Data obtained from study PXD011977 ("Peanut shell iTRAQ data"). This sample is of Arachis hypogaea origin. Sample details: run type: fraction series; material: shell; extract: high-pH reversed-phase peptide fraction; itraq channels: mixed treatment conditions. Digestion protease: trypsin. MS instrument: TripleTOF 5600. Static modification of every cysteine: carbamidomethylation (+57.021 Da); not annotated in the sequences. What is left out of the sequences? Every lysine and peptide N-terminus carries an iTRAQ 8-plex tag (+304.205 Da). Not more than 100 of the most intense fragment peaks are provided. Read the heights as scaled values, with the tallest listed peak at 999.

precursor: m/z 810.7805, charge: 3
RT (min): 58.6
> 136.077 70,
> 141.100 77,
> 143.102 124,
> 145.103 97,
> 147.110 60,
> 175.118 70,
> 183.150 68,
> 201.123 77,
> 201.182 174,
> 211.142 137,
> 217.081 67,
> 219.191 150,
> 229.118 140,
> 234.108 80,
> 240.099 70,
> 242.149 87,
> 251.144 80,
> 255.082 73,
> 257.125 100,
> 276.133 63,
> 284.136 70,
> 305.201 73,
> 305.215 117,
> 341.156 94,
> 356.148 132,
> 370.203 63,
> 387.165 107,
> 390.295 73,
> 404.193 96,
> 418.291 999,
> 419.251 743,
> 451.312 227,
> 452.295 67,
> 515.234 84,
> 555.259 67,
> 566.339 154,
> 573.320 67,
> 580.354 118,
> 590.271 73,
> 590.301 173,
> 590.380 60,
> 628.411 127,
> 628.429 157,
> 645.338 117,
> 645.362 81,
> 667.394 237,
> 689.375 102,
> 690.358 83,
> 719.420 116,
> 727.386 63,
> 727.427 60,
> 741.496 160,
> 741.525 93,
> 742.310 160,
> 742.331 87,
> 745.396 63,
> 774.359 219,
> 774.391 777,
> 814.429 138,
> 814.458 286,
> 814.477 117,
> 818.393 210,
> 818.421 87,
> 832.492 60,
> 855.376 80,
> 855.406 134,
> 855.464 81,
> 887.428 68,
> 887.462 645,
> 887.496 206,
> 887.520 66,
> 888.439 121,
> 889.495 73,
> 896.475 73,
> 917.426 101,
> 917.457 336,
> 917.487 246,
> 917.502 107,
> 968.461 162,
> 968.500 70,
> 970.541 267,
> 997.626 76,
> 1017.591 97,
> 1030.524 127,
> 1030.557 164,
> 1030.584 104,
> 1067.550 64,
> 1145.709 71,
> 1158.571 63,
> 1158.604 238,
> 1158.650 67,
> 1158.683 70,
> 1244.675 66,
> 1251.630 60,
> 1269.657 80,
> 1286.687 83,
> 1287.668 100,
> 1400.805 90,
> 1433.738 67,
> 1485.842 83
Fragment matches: y1+ = 175.118 | a1+ = 390.295 | internal QQF = 404.193 | b1+ = 418.291 | y5+ = 590.301 | b3+ = 628.429 | b4+ = 741.525 | y7+ = 818.393 | y8+ = 917.457 | b6+ = 997.626 | y9+ = 1030.557 | y10+ = 1158.604 | y11-NH3+ = 1269.657 | y11+ = 1286.687 | b9+ = 1400.805 | y12+ = 1433.738
First choice: IPLLQQFQQIVEVQESAR
Certainty: 99%
Next best: none found
Modified residues: only the fixed ones | Mass error: -16.0 ppm | Precursor neutral mass: 2429.320 Da | Order taken from the database: P2-L3, E12-V13, Q14-A17
Probable second peptide in the scan: NPEEIPWGSAGADIIVESTGVFTDK (4+), giving y1+ = 451.312 | y2+ = 566.339 | b4+ = 774.391 | y4+ = 814.458 | y6+ = 970.541 | y9+ = 1287.668